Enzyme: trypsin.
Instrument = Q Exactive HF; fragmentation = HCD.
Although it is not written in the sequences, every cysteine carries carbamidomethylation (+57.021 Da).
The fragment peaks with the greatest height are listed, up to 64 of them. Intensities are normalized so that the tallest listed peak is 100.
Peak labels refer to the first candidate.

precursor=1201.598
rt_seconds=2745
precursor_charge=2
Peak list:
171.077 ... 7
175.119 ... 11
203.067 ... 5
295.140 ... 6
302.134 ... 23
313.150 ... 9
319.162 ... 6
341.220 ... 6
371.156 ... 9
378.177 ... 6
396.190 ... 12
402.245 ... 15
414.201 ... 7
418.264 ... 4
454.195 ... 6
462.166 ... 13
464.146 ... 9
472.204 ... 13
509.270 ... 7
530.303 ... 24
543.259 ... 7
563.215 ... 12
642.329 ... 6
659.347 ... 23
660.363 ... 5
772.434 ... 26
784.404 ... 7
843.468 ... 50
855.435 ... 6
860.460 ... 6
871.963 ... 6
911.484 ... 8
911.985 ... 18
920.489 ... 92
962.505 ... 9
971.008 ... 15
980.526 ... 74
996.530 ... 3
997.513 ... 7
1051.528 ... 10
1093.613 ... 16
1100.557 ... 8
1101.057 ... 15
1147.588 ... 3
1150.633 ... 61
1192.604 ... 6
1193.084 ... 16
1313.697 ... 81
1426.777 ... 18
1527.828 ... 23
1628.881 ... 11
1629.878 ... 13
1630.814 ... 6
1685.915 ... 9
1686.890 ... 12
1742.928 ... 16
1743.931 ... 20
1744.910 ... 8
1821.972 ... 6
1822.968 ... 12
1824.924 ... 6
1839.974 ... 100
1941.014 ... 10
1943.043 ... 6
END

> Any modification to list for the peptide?
No.

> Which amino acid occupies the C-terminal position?
Arginine (R).

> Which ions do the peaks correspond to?
y1+ = 175.119 | y4+ = 402.245 | y5+ = 530.303 | y6+ = 659.347 | y7+ = 772.434 | y8+ = 843.468 | y9+ = 980.526 | y10+ = 1093.613 | y11+ = 1150.633 | y12+ = 1313.697 | y13+ = 1426.777 | y14+ = 1527.828 | y15+ = 1628.881 | y16+ = 1685.915 | y17+ = 1742.928 | y17++ = 871.963 | y18+ = 1839.974 | y18++ = 920.489 | y19+ = 1941.014 | y19++ = 971.008 | y21++ = 1100.557 | b2+ = 203.067 | b3+ = 302.134 | b4+ = 462.166 | b5+ = 563.215 | y6-NH3+ = 642.329 | y9-H2O+ = 962.505 | y18-H2O+ = 1821.972 | y18-H2O++ = 911.484 | y18-NH3++ = 911.985 | precursor-NH3++ = 1193.084 | TPGG internal = 313.150 | PGGTT internal = 414.201 | y21++ isotope = 1101.057 | y15+ isotope = 1629.878 | y17+ isotope = 1743.931 | y18-H2O+ isotope = 1822.968

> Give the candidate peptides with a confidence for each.
SDVCTPGGTTIYGLHALEQGGLR
Match confidence: 99%

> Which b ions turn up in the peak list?
b2, b3, b4 and b5.

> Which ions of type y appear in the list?
y1, y4, y5, y6, y7, y8, y9, y10, y11, y12, y13, y14, y15, y16, y17, y18, y19 and y21.

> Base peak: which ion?
m/z 1839.974 is assigned as y18+, that is, the last 18 residues (PGGTTIYGLHALEQGGLR), charge 1+.